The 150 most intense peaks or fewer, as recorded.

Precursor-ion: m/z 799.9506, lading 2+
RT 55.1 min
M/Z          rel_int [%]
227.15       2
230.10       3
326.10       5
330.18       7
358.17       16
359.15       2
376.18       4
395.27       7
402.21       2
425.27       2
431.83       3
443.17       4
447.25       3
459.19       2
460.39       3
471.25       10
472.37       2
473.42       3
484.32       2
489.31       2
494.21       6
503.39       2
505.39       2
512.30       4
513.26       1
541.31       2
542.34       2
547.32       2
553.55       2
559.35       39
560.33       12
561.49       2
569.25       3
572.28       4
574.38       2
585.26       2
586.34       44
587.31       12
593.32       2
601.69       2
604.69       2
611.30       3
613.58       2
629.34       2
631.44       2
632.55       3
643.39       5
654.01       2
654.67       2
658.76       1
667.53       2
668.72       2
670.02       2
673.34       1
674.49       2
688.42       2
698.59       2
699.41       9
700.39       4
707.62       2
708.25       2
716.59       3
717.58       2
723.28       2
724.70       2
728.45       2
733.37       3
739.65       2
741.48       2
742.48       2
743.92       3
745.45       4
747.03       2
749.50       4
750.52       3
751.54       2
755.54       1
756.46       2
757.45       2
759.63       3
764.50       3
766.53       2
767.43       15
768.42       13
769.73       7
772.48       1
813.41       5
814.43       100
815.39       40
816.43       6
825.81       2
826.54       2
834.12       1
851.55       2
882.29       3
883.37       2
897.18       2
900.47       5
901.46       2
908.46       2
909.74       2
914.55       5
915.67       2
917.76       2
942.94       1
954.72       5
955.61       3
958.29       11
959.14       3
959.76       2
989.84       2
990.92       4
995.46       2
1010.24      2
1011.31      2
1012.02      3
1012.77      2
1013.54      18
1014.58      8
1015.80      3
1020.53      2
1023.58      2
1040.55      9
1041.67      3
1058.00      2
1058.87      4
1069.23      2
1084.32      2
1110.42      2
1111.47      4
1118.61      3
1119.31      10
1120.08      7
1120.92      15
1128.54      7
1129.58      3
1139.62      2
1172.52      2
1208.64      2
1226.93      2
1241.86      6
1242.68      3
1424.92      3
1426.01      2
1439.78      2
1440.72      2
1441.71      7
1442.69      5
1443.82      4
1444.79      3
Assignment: (+229.16)-QIDIDPEVSVVR (99%)
Chemical formula: C67[13C]4H120N17[15N]O23
Calculated monoisotopic mass: 1597.8878 Da
Explained intensity: 51%
Organism: Pelagomonas calceolata
Neutral mass: 1597.887 Da
Order not shown by the fragments: P6-E7, S9-R12
Fragment ions:
b5: 814.43
b3: 586.34
b5 isotope: 815.39
y5: 559.35
y9: 1013.54
b1: 358.17
y7-H2O: 767.43
b3 isotope: 587.31
y5 isotope: 560.33
b2: 471.25
b4: 699.41
b7: 1040.55
y9 isotope: 1014.58
a1: 330.18
y10: 1128.54
y8: 900.47
b4 isotope: 700.39
y10 isotope: 1129.58
y4: 460.39
b3-NH3: 569.25
b7 isotope: 1041.67
b1 isotope: 359.15
b8: 1139.62
y5-NH3: 542.34
y8 isotope: 901.46
b2 isotope: 472.37

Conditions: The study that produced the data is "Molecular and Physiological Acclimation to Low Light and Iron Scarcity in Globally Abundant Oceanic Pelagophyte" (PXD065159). The sample analysed here came from Pelagomonas calceolata. Recorded for this sample: strain: CCMP1756; material: cells; medium: Aquil synthetic seawater; mixed conditions: iron replete, deplete and resupply at high and low light, day and night, plus pooled reference; fraction: 3. The peptides come from proteins digested with trypsin. Acquired on LTQ Orbitrap Velos with CID. Low-resolution MS/MS; allow 0.5 m/z on fragment masses.